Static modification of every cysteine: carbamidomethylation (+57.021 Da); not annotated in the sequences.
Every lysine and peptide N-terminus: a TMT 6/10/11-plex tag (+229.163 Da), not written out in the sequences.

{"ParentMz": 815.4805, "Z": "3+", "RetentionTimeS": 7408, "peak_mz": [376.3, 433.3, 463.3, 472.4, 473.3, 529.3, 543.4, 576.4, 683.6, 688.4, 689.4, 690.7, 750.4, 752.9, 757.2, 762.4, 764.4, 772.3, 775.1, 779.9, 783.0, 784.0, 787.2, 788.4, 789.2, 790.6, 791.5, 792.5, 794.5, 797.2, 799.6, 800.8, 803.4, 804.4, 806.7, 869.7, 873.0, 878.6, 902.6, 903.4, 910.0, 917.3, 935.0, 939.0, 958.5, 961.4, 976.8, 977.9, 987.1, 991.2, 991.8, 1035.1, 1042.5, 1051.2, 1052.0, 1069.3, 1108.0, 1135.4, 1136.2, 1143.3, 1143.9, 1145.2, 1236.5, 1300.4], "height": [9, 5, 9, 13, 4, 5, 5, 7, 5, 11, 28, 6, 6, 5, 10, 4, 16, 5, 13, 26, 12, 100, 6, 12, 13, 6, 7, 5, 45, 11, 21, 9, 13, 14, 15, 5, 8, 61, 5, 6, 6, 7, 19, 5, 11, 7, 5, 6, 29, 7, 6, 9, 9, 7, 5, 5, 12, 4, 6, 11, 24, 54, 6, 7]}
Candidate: LEGPGEQETKLDLISK
P(correct): 99%
Elemental formula: C100[13C]12H189N22[15N]3O34 | Theoretical neutral mass: 2443.4142 Da | Mass error: +2.2 ppm | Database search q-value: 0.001 | Source protein: Equilibrative nucleoside transporter 1 (SLC29A1, Q99808) | Measured neutral mass: 2443.420 Da
Peak assignments:
y1	376.3
y2	463.3
b2	472.4
b2 M+1	473.3
b3	529.3
y3	576.4
y8 2+	688.4
y4	689.4
y9 2+	752.9
b10 2+	764.4
b6-H2O	794.5
y5	804.4
b12 2+	878.6
y12 2+	910.0
b13 2+	935.0
y13 2+	958.5
y14 2+	987.1
b14 2+	991.8
b15 2+	1035.1
y15-H2O 2+	1042.5

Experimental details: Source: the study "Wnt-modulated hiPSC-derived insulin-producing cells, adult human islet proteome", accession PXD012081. The sample analysed here came from Homo sapiens. The sample: run type: fraction series; material: hiPSC-derived pancreatic endocrine cells and adult pancreatic islets (mixed in TMT pool); extract: basic pH reversed-phase peptide fraction. The protease here was trypsin. Setup: Orbitrap Fusion, CID. MS2 resolution: low (0.5 m/z tolerance).